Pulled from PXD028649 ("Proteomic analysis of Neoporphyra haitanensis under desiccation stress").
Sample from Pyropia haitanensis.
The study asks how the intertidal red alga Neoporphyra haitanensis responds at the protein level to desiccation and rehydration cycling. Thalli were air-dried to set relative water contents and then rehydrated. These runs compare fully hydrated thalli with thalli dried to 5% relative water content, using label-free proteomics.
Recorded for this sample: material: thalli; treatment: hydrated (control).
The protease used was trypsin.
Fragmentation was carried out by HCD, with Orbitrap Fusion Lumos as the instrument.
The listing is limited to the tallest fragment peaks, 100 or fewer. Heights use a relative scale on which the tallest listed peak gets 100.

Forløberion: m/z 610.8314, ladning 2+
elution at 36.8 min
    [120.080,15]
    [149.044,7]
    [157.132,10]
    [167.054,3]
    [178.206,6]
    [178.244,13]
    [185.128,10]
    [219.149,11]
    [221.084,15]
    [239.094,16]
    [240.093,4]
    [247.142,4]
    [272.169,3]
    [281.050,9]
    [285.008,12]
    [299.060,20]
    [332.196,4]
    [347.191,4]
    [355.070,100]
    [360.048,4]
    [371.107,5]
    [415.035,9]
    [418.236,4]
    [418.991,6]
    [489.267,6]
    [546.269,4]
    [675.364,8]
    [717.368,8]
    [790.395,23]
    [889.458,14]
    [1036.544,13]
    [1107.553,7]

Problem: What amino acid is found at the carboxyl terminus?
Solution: K, that is, lysine.

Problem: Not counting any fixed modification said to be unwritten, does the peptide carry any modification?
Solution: Nope.

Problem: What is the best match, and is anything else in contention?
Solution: LAFVDSVAAAEK
Estimated probability: 99%

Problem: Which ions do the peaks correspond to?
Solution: 120.080 imm F, 157.132 a(2), 185.128 b(2), 332.196 b(3), 347.191 y(3), 418.236 y(4), 489.267 y(5), 675.364 y(7), 790.395 y(8), 889.458 y(9), 1036.544 y(10), 1107.553 y(11)

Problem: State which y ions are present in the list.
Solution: y3, y4, y5, y7, y8, y9, y10 and y11.